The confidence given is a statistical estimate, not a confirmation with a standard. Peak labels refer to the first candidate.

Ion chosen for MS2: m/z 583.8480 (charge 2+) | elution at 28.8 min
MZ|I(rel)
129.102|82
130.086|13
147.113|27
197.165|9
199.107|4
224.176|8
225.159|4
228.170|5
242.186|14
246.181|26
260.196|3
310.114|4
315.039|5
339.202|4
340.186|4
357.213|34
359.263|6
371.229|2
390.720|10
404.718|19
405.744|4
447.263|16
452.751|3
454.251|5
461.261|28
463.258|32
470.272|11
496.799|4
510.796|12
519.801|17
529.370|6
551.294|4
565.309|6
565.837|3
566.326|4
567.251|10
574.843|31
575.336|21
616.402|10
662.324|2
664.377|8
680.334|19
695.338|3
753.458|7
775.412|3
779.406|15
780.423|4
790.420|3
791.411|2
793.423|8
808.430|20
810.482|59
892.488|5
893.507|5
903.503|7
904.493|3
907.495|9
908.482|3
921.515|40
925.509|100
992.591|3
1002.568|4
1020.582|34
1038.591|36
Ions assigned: 147.113 (y1 +K) | 246.181 (y2 +V) | 359.263 (y3 +I) | 529.370 (y5 +GL) | 616.402 (y6 +S) | 753.458 (y7 +H) | 810.482 (y8 +G) | 405.744 (y8++) | 925.509 (y9 +N(deam)) | 463.258 (y9++) | 1038.591 (y10 +L) | 519.801 (y10++) | 242.186 (b2 +KL) | 357.213 (b3 +N(deam)) | 551.294 (b5 +GH) | 808.430 (b8 +SGL) | 404.718 (b8++) | 921.515 (b9 +I) | 461.261 (b9++) | 1020.582 (b10 +V) | 510.796 (b10++) | 129.102 (y1-H2O) | 130.086 (y1-NH3) | 228.170 (y2-H2O) | 907.495 (y9-H2O) | 908.482 (y9-NH3) | 454.251 (y9-H2O++) | 224.176 (b2-H2O) | 225.159 (b2-NH3) | 339.202 (b3-H2O) | 340.186 (b3-NH3) | 790.420 (b8-H2O) | 791.411 (b8-NH3) | 903.503 (b9-H2O) | 904.493 (b9-NH3) | 452.751 (b9-NH3++) | 1002.568 (b10-H2O) | 992.591 (a10) | 574.843 (precursor-H2O++) | 575.336 (precursor-NH3++) | 310.114 (internal N(deam)GH) | 371.229 (internal SGLI)
Potential peptides:
1) KLN(deam)GHSGLIVK, near certain
Mods: deamidation on N3 | Elemental formula: C52H91N15O15 | Calculated monoisotopic mass: 1165.6819 Da | Error: -0.4 ppm | Intensity explained: 83% | Bonds covered: 9 of 10 | Source protein: FERM domain-containing protein 6 (FRMD6, Q96NE9) | Location: 492-502 | Species: Homo sapiens | Observed mass: 1165.681 Da | Order taken from the database: G7-L8

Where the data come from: The biological source of the sample is Homo sapiens. Proteins were subjected to digestion with trypsin. The method of fragmentation was HCD.